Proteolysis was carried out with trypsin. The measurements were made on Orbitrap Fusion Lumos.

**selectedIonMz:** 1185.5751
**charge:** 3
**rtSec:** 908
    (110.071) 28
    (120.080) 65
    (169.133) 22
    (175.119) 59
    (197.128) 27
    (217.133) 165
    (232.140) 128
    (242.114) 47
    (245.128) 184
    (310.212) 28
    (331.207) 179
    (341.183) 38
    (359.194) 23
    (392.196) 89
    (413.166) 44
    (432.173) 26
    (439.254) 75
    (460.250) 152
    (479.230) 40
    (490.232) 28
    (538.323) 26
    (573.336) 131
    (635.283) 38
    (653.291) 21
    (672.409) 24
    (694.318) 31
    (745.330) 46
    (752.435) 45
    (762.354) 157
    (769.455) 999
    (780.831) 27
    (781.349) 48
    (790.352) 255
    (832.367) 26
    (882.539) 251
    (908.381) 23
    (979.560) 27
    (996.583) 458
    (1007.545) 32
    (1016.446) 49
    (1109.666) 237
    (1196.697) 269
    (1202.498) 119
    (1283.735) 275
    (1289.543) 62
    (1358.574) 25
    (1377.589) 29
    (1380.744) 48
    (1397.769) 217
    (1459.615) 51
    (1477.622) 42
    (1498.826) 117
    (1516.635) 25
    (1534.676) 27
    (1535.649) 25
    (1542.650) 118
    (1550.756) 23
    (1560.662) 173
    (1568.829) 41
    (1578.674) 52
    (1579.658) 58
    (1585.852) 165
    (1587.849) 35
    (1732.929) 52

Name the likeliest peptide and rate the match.
ASTVMYHPEGESSTTPFFSTNSSLNLPVLEVGR
Probability: 0.99

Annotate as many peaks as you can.
y1 at 175.119; y2 at 232.140; y3 at 331.207; y4 at 460.250; y5 at 573.336; y6 at 672.409; y7 at 769.455; y8 at 882.539; y9 at 996.583; y10 at 1109.666; y11 at 1196.697; y12 at 1283.735; y13 at 1397.769; y14 at 1498.826; y15 at 1585.852; y16 at 1732.929; b4 at 359.194; b5 at 490.232; b6 at 653.291; b7 at 790.352; b9 at 1016.446; b11 at 1202.498; b12 at 1289.543; b14 at 1477.622; b15 at 1578.674; y7-NH3 at 752.435; y9-NH3 at 979.560; y13-NH3 at 1380.744; y15-NH3 at 1568.829; b3-H2O at 242.114; b4-H2O at 341.183; b6-H2O at 635.283; b13-H2O at 1358.574; b14-H2O at 1459.615; b15-H2O at 1560.662; b15-H2O++ at 780.831; a7 at 762.354; internal PV-CO at 169.133; internal PV at 197.128; internal PF-CO at 217.133; internal PF at 245.128; internal LPV at 310.212; internal PFF at 392.196; internal PEGE at 413.166; internal PVLE at 439.254; internal PFFS at 479.230; internal PVLEV at 538.323; internal PFFSTN at 694.318; Imm-H at 110.071; Imm-F at 120.080

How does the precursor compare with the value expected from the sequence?
Taking 1185.5751 as the calculated m/z, the error equals 0.0 ppm.